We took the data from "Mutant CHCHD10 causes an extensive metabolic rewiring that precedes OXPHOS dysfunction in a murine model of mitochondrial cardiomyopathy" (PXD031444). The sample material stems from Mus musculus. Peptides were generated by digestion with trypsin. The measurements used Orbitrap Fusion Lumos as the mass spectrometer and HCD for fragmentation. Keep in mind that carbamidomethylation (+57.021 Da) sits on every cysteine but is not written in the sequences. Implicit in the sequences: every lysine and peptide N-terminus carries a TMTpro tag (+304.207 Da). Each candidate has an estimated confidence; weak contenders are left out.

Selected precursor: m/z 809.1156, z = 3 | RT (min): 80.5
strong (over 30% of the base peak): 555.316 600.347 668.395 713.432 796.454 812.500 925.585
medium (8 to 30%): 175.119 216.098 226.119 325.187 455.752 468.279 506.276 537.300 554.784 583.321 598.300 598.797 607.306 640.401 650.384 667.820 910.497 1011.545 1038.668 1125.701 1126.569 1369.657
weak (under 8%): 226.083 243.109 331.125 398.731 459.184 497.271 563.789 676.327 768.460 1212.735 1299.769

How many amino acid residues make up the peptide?
Peptide length = 19 residues.

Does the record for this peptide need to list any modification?
No.

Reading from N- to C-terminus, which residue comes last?
R, arginine.

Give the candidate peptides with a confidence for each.
1. YSIQNTDSSSLLVIPQVTR (confidence 0.99)

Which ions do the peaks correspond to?
- y1, 175.119
- internal-NT, 216.098
- internal-PQ, 226.119
- internal-QN, 243.109
- internal-PQV, 325.187
- internal-NTD, 331.125
- internal-QNTD, 459.184
- b1, 468.279
- b2-H2O, 537.300
- b2, 555.316
- y5-NH3, 583.321
- y5, 600.347
- a3, 640.401
- y12²⁺, 650.384
- b3, 668.395
- y6, 713.432
- a4, 768.460
- b4, 796.454
- y7, 812.500
- b5, 910.497
- y8, 925.585
- b6, 1011.545
- y9, 1038.668
- y10, 1125.701
- b7, 1126.569
- y11, 1212.735
- y12, 1299.769
- b10-H2O, 1369.657

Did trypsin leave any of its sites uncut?
No missed sites.

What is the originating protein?
Titin (Ttn, A2ASS6), residues 29107 to 29125.

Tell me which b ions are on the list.
b1, b2, b3, b4, b5, b6 and b7.